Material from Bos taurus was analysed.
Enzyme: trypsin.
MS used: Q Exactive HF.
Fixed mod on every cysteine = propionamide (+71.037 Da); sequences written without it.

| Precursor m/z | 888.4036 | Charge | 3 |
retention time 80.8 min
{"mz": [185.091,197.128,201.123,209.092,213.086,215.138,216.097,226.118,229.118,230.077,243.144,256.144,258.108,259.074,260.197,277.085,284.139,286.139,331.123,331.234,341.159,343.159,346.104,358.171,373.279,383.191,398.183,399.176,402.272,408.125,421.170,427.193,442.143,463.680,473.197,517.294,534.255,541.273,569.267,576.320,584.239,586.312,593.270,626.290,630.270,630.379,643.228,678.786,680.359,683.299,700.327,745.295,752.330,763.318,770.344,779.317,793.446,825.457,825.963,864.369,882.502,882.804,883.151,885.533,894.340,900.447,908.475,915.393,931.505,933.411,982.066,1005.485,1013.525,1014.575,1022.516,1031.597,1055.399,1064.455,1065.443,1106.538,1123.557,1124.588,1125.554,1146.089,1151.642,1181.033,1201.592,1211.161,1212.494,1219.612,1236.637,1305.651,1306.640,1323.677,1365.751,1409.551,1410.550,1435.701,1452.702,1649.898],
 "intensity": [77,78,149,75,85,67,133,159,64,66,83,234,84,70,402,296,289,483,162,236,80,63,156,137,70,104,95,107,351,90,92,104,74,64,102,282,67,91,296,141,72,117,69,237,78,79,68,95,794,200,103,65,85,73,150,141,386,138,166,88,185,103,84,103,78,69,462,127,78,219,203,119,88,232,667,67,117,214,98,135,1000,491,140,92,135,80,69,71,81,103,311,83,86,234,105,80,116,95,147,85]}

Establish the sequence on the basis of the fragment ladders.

The precursor's neutral mass is 2662.189 Da, given m/z 888.4036 and charge 3+.

y series from the C-terminal end, starting value H2O + H+ (19.018):
y2 260.197: +241.179 = a gap that may be K + L/I (this step gives no order)
y3 331.234: +71.037 = A
y4 402.272: +71.038 = A
y5 517.294: +115.022 = D
y6 680.359: +163.065 = Y
y7 793.446: +113.087 = L/I
y8 908.475: +115.029 = D
y9 1022.516: +114.041 = N
y10 1123.557: +101.041 = T
y11 1236.637: +113.080 = L/I
y12 1323.677: +87.040 = S
y13 1452.702: +129.025 = E
MH+ - last y ion: 1210.49 = an unassigned stretch

b series from the N-terminal end, starting value H+ (1.007):
b? 286.139: +285.132 = a gap that may be E + R, or V + W (this step gives no order)
b? 383.191: +97.052 = P
b? 569.267: +186.076 = W
b? 626.290: +57.023 = G
b? 770.344: +144.054 = a gap that may be G + S (this step gives no order)
b? 933.411: +163.067 = Y
b? 1064.455: +131.044 = M

From b 1064.455, y 1452.702 and the neutral mass: 147.05 = M(+15.99)

These steps get as far as <285.132>PWG<144.054>YMM[+15.9949]ESLTNDLYDAA<241.179>, leaving the gaps open. Mass does not tell L from I, so L stands for either.

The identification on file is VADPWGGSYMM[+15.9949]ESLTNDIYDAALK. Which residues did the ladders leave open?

VAD weighs 285.132, for the gap of 285.132.
GS weighs 144.053, for the gap of 144.054.
LK weighs 241.179, for the gap of 241.179.
Peptide mass: 2662.193 Da (calculated).

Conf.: 90%
Other candidates: VADPWGGSYM[+15.9949]MESLTNDIYDAALK - 10%
Ion assignments, assuming the first: 185.091 internal DP-CO | 197.128 internal LT-H2O | 201.123 internal SL | 213.086 internal DP | 215.138 internal LT | 216.097 internal TN | 229.118 internal DI | 230.077 internal ND | 256.144 internal PW-CO | 258.108 internal DAA | 259.074 internal M[+15.9949]E-H2O | 260.197 y2 | 277.085 internal M[+15.9949]E | 284.139 internal PW | 286.139 b3 | 331.123 internal TND | 331.234 y3 | 341.159 internal PWG | 343.159 internal NDI | 383.191 b4 | 398.183 internal PWGG | 402.272 y4 | 408.125 internal MM[+15.9949]E | 421.170 internal YDAA | 442.143 internal YMM[+15.9949] | 517.294 y5 | 541.273 a5 | 569.267 b5 | 626.290 b6 | 680.359 y6 | 752.330 b8-H2O | 770.344 b8 | 793.446 y7 | 908.475 y8 | 915.393 b9-H2O | 933.411 b9 | 1005.485 y9-NH3 | 1022.516 y9 | 1064.455 b10 | 1106.538 y10-NH3 | 1123.557 y10 | 1181.033 y21-NH3++ | 1219.612 y11-NH3 | 1236.637 y11 | 1305.651 y12-H2O | 1306.640 y12-NH3 | 1323.677 y12 | 1409.551 b13-H2O | 1410.550 b13-H2O isotope | 1435.701 y13-NH3 | 1452.702 y13
Likely interfering peptide: NKDDQVTVIGAGVTLHEALAAADLLK, 3+, precursor 888.15. Ions: 243.144 b2 | 358.171 b3 | 373.279 y3 | 473.197 b4 | 630.379 y6 | 700.327 b6 | 885.533 y9 | 1013.525 b9 | 1014.575 y10 | 1151.642 y11